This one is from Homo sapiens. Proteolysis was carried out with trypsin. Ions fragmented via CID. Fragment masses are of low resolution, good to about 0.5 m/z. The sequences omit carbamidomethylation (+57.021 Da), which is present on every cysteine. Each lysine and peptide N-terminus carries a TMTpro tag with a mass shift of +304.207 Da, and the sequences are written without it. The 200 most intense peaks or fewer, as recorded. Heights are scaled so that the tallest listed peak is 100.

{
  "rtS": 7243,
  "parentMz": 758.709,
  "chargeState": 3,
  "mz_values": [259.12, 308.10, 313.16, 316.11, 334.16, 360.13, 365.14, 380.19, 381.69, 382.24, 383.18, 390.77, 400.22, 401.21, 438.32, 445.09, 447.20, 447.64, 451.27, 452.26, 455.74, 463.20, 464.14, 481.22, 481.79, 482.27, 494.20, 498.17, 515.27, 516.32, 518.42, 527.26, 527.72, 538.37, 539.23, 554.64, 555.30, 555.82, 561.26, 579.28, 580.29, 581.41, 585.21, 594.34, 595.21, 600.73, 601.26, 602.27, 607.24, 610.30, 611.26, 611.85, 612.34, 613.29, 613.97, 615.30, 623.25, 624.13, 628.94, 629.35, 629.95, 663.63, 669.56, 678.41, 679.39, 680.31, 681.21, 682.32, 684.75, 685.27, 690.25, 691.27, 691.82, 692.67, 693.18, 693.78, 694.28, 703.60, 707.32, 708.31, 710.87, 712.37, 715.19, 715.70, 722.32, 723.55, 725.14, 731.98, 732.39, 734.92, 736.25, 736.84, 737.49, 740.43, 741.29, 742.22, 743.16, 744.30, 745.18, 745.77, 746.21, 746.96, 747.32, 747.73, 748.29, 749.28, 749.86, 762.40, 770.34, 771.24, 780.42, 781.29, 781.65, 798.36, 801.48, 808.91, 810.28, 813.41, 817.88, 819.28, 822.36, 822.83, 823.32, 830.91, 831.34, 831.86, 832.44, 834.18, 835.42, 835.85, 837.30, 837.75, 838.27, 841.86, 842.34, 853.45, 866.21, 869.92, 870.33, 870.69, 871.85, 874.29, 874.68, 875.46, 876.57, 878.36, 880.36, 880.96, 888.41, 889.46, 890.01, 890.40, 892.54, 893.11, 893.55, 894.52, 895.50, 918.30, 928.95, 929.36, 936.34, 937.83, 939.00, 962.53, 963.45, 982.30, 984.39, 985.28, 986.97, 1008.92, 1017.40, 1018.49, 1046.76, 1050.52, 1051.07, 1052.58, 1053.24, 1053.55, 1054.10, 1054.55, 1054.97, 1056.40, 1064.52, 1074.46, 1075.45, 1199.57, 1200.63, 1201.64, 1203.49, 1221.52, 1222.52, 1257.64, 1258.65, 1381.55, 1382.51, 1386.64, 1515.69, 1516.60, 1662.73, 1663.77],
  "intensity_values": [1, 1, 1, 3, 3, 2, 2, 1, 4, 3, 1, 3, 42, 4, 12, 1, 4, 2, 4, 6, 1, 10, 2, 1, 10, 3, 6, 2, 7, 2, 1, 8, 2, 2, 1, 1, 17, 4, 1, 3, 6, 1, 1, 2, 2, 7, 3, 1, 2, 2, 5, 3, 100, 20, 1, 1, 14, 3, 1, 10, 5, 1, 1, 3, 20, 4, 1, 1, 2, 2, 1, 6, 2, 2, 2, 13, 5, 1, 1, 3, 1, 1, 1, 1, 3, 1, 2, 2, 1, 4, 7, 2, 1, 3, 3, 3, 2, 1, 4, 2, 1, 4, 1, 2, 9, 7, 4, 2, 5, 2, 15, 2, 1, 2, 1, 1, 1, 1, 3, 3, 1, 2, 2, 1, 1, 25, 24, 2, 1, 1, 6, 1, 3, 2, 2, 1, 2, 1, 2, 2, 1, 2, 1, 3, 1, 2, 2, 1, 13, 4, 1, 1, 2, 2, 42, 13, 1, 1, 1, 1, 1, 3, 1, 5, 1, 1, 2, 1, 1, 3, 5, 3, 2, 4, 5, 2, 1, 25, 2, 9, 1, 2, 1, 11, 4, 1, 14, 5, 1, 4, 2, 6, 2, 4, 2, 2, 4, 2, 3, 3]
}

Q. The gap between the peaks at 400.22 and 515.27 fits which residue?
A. The residue matching the gap of 115.05 is aspartate (D), residue mass 115.03.

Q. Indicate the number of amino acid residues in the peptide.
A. Residues: 16.

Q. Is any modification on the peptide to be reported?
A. The answer is no.

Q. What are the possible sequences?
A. FQVTLCFGEEFPDPQR
P(correct): 99%
Runners-up: -

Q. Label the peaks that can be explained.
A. 382.24 [y3-H2O], 400.22 [y3], 401.21 [y3 13C], 452.26 [b1], 515.27 [y4], 516.32 [y4 13C], 527.26 [b6 2+], 580.29 [b2], 581.41 [b2 13C], 611.26 [y10 2+], 612.34 [y5], 613.29 [y5 13C], 629.35 [b8 2+], 679.39 [b3], 680.31 [b3 13C], 691.27 [y11 2+], 693.78 [b9 2+], 748.29 [y12 2+], 780.42 [b4], 781.29 [b4 13C], 831.86 [b11 2+], 888.41 [y7], 889.46 [y7 13C], 893.55 [b5], 894.52 [b5 13C], 1017.40 [y8], 1018.49 [y8 13C], 1050.52 [b15 2+], 1053.55 [b6], 1074.46 [y9], 1075.45 [y9 13C], 1200.63 [b7], 1201.64 [b7 13C], 1221.52 [y10], 1222.52 [y10 13C], 1257.64 [b8], 1258.65 [b8 13C], 1381.55 [y11], 1382.51 [y11 13C], 1386.64 [b9], 1515.69 [b10], 1516.60 [b10 13C], 1662.73 [b11], 1663.77 [b11 13C]

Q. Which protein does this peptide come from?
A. Interferon regulatory factor 4 (IRF4, Q15306), residues 381 to 396.

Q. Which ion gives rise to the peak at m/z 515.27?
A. The peak at m/z 515.27 belongs to y4, i.e. the last 4 residues (DPQR), charge 1+.

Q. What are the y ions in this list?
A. y3, y4, y5, y7, y8, y9, y10, y11 and y12.